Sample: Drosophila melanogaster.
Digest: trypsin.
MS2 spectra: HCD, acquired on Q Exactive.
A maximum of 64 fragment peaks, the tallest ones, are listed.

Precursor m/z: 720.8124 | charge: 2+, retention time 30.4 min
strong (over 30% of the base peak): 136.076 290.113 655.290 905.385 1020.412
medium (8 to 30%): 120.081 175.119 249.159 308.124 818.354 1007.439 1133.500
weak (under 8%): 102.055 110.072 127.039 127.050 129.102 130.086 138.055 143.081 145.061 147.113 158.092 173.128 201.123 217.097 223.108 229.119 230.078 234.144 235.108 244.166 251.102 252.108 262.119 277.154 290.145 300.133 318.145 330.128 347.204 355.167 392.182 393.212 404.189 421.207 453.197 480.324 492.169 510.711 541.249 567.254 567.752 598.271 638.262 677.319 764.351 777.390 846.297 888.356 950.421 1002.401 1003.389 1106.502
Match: GSYIDSYGGHNDR
Chance of being right: 99%
Also possible: none found
Mods: none | Molecular formula: C60H85N19O23 | Calculated monoisotopic mass: 1439.6066 Da | Explained intensity: 79% | Bond coverage: 11 of 12 | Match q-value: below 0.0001
Identified fragments: 175.119 y1 +R, 290.145 y2 +D, 404.189 y3 +N, 541.249 y4 +H, 598.271 y5 +G, 655.290 y6 +G, 818.354 y7 +Y, 905.385 y8 +S, 453.197 y8++, 1020.412 y9 +D, 510.711 y9++, 1133.500 y10 +I, 567.254 y10++, 145.061 b2 +GS, 308.124 b3 +Y, 421.207 b4 +I, 158.092 y1-NH3, 638.262 y6-NH3, 888.356 y8-NH3, 1002.401 y9-H2O, 1003.389 y9-NH3, 127.050 b2-H2O, 290.113 b3-H2O, 393.212 a4, 201.123 int(ID-CO), 223.108 int(SY-CO), 229.119 int(ID), 230.078 int(ND), 249.159 int(YI-CO), 251.102 int(SY), 252.108 int(HN), 277.154 int(YI), 392.182 int(YID), 110.072 imm H, 136.076 imm Y, 567.752 y10++ isotope